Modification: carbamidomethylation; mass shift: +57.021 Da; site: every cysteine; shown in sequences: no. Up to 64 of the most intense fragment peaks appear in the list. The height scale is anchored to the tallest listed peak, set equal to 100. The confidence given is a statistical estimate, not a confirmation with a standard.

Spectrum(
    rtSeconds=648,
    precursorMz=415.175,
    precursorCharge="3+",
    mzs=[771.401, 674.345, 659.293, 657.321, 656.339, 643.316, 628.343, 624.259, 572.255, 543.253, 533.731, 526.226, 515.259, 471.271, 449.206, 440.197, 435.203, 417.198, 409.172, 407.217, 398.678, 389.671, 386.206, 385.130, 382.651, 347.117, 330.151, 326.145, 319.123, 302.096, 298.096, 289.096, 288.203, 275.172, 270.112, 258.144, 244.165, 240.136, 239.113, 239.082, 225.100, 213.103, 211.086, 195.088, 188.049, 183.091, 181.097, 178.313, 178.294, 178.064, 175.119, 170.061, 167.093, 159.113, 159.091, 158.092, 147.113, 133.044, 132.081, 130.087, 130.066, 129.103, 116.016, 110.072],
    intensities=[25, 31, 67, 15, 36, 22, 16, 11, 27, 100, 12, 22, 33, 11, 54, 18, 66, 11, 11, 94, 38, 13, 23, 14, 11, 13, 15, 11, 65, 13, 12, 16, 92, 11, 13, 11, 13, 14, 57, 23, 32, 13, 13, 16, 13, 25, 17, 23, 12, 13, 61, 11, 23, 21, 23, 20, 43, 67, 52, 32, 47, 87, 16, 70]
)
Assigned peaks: 147.113 [y1 +K], 275.172 [y2 +Q], 435.203 [y3 +C], 572.255 [y4 +H], 659.293 [y5 +S], 330.151 [y5²⁺], 398.678 [y6²⁺ +H], 449.206 [y7²⁺ +T], 347.117 [b2 +CW], 129.103 [y1-H2O], 130.087 [y1-NH3], 258.144 [y2-NH3], 389.671 [y6-H2O²⁺], 440.197 [y7-H2O²⁺], 533.731 [y8-NH3²⁺], 133.044 [a1], 319.123 [a2], 409.172 [precursor-H2O³⁺], 326.145 [int. THS], 385.130 [int. SHC], 110.072 [imm(H)], 159.091 [imm(W)]
Assignment: CWTHSHCQK, probability 99%
Monoisotopic mass: 1242.5022 Da
Share of listed intensity explained: 40%
Cleavages seen: 7 of 8
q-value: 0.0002
Protein match: Insulin receptor (INSR, P06213)
Taxon: Homo sapiens

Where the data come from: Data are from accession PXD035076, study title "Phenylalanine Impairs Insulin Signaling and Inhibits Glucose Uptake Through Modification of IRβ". This sample is of Homo sapiens origin. FLAG-tagged insulin receptor expressed in HepG2 cells, anti-FLAG magnetic bead pulldown, on-bead trypsin digestion; data-dependent LC-MS/MS on Orbitrap Fusion Lumos with HCD, compared against synthetic standard peptides. Sample details: strain: HepG2; material: cells; genotype: ectopic expression of FLAG-tagged insulin receptor; extract: anti-FLAG immunoprecipitation of insulin receptor, on-bead trypsin digest. Proteolysis was carried out with trypsin. Fragmentation by HCD; spectra measured on Orbitrap Fusion Lumos.